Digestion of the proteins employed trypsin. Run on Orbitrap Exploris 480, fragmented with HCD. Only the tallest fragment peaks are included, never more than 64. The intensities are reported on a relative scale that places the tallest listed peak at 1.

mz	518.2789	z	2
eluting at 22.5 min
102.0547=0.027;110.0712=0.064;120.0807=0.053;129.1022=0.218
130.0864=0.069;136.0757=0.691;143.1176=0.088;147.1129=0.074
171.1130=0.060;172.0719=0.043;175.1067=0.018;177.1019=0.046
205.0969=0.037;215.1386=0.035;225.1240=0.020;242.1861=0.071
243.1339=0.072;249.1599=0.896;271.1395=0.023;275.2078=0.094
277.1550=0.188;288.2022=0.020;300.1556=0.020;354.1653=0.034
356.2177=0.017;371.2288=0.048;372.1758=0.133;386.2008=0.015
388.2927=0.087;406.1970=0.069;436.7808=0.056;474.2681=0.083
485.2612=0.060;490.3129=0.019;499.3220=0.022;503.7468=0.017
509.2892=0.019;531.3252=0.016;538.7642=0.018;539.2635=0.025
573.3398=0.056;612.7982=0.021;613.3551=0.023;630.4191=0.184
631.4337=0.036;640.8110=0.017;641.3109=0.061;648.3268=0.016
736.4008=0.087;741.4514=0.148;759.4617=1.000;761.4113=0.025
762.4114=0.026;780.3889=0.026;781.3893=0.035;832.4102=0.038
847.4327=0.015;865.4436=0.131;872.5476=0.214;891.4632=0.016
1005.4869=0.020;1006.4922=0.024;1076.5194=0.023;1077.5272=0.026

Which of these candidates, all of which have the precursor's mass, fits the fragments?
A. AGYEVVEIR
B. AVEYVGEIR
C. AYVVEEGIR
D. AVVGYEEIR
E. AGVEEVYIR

Answer B: AVEYVGEIR. Series b and y, matched ions: 1 for A, 7 for B, 2 for C, 3 for D and 1 for E.

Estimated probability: 0.99
Peak annotations:
  102.0547 immonium E
  136.0757 immonium Y
  143.1176 a2
  171.1130 b2
  288.2022 y2
  300.1556 b3
  474.2681 y4
  573.3398 y5
  736.4008 y6
  847.4327 y7-18
  865.4436 y7
Apparently also in the isolation window: YIEIELKK, charge 2, m/z 518.31; its peaks: y1 147.1129, y2 275.2078, b2 277.1550, y3 388.2927, b3 406.1970, y5 630.4191, b5 648.3268, y6 759.4617, b6 761.4113, y7 872.5476